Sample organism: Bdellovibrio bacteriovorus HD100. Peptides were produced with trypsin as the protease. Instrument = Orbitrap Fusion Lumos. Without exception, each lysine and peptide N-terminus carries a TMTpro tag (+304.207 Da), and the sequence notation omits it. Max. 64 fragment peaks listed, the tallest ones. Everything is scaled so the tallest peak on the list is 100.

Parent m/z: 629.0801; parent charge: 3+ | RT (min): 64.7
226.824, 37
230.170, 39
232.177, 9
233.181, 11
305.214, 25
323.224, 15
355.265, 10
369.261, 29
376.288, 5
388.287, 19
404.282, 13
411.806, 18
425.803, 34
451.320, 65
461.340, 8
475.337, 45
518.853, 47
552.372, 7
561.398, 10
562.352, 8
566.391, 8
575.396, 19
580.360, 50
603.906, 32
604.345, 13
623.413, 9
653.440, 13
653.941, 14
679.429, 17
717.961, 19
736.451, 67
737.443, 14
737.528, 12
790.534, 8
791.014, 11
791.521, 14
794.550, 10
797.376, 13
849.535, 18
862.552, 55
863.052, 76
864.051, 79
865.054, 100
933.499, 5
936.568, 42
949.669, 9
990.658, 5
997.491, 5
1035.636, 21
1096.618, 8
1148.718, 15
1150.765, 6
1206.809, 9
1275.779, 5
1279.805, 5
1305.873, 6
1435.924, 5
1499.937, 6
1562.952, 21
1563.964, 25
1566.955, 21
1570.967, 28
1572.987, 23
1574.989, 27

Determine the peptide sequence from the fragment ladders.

The neutral mass is 1884.218 Da for the 3+ precursor at m/z 629.0801.

Stepping through the y ions from the C-terminus, beginning from water plus a proton (19.018):
y1 451.320: +432.302 = K(+304.21)
y2 580.360: +129.040 = E
y3 679.429: +99.069 = V
y4 736.451: +57.022 = G
y5 849.535: +113.084 = L/I
y6 936.568: +87.033 = S
y7 1035.636: +99.068 = V
y8 1148.718: +113.082 = L/I
How far from the last y ion to MH+? 736.51 = K(+304.21) with the terminal +304.21

The b series is read from the N-terminus and starts from a proton (1.007):
b? 949.669: +948.662 = a stretch that the mass alone does not identify
b? 1206.809: +257.140 = a gap, perhaps R + T
b? 1305.873: +99.064 = V
Spacing between the final b ion and MH+ minus water: 561.34 = a gap, perhaps E + K(+304.21)

Matched peptide: KIVSLGVEK. Calculated mass: 1884.223 Da. Note that the steps do not separate L from I.

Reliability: 99%
Marked peaks: tag ion at 305.214, b1++ at 369.261, b2++ at 425.803, y1+ at 451.320, b3++ at 475.337, b4++ at 518.853, y2-H2O+ at 562.352, b5-H2O++ at 566.391, b5++ at 575.396, y2+ at 580.360, b6++ at 603.906, b7++ at 653.440, b7++ iso1 at 653.941, y3+ at 679.429, b8++ at 717.961, y4+ at 736.451, y5+ at 849.535, y6+ at 936.568, b3+ at 949.669, y7+ at 1035.636, y8+ at 1148.718, b6+ at 1206.809, b7+ at 1305.873